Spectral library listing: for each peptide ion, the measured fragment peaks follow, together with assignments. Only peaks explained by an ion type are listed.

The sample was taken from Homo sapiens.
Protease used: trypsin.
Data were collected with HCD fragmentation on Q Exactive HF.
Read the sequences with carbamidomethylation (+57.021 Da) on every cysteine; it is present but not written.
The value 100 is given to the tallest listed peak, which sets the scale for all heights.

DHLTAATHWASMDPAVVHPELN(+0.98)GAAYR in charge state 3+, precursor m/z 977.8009
110.072 29 imm(H)
136.076 11 imm(Y)
175.120 10 y1
253.093 30 b2
268.166 8 internal PAV
366.179 18 b3
537.277 23 y5
564.775 15 y10 2+
609.298 12 b6
710.345 7 b7
719.304 8 b13 2+
747.889 33 y14 2+
803.360 14 b15 2+
847.406 9 b8
852.893 9 b16 2+
949.958 7 y18 2+
991.483 100 y9
1042.995 8 y19 2+
1104.516 7 b10
1111.526 12 y20 2+
1128.536 35 y10
1198.053 8 b22 2+
1227.603 14 y11
1437.623 15 b13
1494.762 11 y14
Confidence: highly likely, 95%

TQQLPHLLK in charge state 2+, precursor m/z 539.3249
101.071 25 imm(Q)
110.072 10 imm(H)
129.102 23 y1-H2O
130.086 19 y1-NH3
147.113 34 y1
202.118 8 a2
212.103 13 b2-H2O
230.113 81 b2
235.119 34 internal PH
242.150 6 internal QL
251.150 7 internal HL
260.196 16 y2
348.203 21 internal LPH
358.172 32 b3
373.280 16 y3
461.287 18 internal LPHL
510.341 15 y4
607.392 100 y5
720.477 25 y6
831.510 33 y7-NH3
848.535 36 y7
959.567 8 y8-NH3
Confidence: almost certain, 99%

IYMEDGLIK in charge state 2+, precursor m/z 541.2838
104.053 8 imm(M)
129.102 20 y1-H2O
130.086 11 y1-NH3
136.076 100 imm(Y)
143.118 9 internal GL-CO
147.113 20 y1
171.113 9 internal GL
249.160 72 a2
260.197 11 y2
277.154 18 b2
430.302 16 y4
545.331 12 y5
674.371 16 y6
805.413 60 y7
968.479 36 y8
Confidence: almost certain, 99%